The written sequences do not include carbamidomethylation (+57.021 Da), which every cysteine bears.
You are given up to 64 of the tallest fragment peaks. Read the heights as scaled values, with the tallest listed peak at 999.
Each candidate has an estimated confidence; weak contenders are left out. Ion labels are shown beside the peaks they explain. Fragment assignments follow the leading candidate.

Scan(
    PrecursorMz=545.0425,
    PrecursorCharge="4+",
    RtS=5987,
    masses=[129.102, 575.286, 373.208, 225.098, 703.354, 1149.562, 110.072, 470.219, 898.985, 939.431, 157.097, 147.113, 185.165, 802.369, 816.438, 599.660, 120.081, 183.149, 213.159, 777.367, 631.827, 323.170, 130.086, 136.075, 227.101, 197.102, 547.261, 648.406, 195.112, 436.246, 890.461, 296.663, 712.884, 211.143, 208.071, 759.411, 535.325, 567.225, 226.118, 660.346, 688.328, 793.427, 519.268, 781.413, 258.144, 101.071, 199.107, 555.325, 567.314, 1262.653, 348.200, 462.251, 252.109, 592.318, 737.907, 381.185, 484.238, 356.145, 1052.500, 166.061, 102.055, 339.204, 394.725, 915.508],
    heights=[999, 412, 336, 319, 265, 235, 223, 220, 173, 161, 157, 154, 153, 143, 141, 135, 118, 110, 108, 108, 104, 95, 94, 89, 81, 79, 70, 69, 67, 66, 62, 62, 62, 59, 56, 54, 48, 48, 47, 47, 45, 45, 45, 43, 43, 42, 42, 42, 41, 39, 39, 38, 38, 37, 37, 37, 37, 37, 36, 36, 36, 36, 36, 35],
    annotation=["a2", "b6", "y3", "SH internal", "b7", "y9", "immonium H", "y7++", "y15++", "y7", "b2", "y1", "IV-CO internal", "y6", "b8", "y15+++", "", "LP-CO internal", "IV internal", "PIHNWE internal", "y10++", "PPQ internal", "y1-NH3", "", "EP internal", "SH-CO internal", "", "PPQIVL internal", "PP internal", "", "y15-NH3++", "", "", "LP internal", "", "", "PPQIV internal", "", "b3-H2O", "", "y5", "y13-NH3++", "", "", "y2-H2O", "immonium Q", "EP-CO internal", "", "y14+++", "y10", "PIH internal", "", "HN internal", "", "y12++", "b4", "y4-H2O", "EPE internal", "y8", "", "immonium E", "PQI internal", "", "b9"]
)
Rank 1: GVSHPPQIVLPIHNWEPEK (near certain, 99%)
Formula: C101H153N27O27
Calculated monoisotopic mass: 2176.1429 Da
Mass error: -0.9 ppm
Share of listed intensity explained: 86%
Bonds covered: 14 of 18
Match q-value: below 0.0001
Organism: Mus musculus

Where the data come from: Organism of origin: Mus musculus. Recorded for this sample: genotype: wild type; material: lung; extract: integral membrane fraction (carbonate-extracted); time: adult. Cleaved with trypsin.